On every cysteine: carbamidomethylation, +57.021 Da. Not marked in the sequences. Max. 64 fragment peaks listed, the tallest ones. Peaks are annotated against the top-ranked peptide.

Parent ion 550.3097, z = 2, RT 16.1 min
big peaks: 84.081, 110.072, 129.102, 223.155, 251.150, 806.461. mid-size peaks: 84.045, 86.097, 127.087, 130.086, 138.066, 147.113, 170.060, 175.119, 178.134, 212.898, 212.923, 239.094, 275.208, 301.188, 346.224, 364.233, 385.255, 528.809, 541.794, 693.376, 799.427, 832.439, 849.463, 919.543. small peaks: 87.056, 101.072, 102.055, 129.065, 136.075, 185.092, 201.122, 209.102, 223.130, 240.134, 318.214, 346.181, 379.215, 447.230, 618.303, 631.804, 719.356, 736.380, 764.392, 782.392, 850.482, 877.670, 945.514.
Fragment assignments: {"84.045": "immonium E-H2O", "84.081": "immonium K-NH3", "86.097": "immonium L/I", "102.055": "immonium E", "110.072": "immonium H", "129.102": "y1-H2O", "130.086": "y1-NH3", "147.113": "y1", "223.155": "a2", "251.150": "b2", "301.188": "y2-NH3", "318.214": "y2", "346.224": "b3-H2O", "364.233": "b3", "541.794": "p-NH3 2+", "618.303": "y5-NH3", "719.356": "y6-NH3", "736.380": "y6", "764.392": "b7-H2O", "782.392": "b7", "832.439": "y7-NH3", "849.463": "y7", "945.514": "y8-NH3"}
Match: HIITTSEK[Carbamyl]K
Confidence: 90%
Also possible: none
Modified residues: carbamylation on K8
Error: +1.4 ppm
Explained intensity: 69%
Bond coverage: 4 of 8
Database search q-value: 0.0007
Protein match: Cytochrome c oxidase subunit 2 (COX2, A0A1P8NLX1)
Location: 429-437
Organism: Dreissena polymorpha
Residues whose order the peaks leave open: H1-I2, T4-E7

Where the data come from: The sample was prepared from Dreissena polymorpha. The proteins were cleaved with trypsin. Instrument = Q Exactive.